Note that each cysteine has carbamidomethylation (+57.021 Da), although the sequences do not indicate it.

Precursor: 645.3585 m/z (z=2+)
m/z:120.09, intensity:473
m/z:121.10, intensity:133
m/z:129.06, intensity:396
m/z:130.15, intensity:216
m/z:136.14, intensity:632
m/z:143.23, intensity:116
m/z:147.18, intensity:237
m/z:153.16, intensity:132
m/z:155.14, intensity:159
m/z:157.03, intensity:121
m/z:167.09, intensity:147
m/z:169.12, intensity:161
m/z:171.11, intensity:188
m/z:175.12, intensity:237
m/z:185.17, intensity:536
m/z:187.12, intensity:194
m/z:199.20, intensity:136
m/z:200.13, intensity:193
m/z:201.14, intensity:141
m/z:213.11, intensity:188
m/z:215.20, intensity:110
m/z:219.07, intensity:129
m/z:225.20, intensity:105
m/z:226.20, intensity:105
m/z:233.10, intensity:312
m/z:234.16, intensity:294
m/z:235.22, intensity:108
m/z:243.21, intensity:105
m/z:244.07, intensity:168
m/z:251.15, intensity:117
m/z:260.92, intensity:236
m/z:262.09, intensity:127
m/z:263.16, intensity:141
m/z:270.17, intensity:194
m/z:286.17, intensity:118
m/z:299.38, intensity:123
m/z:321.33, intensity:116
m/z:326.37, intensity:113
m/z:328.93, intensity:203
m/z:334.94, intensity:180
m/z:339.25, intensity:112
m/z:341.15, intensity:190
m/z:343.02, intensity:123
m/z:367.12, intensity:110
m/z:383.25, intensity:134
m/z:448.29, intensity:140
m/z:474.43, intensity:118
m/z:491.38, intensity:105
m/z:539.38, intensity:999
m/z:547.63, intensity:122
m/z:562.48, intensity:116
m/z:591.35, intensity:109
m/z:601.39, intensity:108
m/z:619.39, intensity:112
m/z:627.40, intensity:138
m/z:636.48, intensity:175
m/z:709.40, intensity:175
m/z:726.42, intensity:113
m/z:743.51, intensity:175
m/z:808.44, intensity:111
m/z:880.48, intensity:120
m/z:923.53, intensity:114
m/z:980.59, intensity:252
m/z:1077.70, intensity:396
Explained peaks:
y1 +K 147.18
y4 +ITS 448.29
y5 +N 562.48
y6 +F 709.40
y7 +V 808.44
y8 +D 923.53
y9 +G 980.59
y10 +P 1077.70
y10 2+ 539.38
b2 +VI 213.11
b4 +PG 367.12
y1-H2O 129.06
a2 185.17
a4 339.25
precursor-H2O 2+ 636.48
imm. F 120.09
Peptide matches: {"VIPGDVFNITSK": "99%"}
Modifications: none | Theoretical neutral mass: 1288.7027 Da | Error: -0.2 ppm | Bond coverage: 8 of 11 | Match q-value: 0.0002 | From protein: Glycine--tRNA ligase beta subunit (glyS, P57235)

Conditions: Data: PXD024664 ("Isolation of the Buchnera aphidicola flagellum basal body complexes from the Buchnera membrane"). The sample is from Buchnera aphidicola str. APS (Acyrthosiphon pisum). Conditions of this sample: strain: APS (symbiont of Acyrthosiphon pisum); material: Buchnera cells isolated from pea aphids; host: Acyrthosiphon pisum line LSR1, 4th instar. Digestion protease: trypsin. The peptides were measured on Orbitrap Fusion. Fragment masses are of low resolution, good to about 0.5 m/z.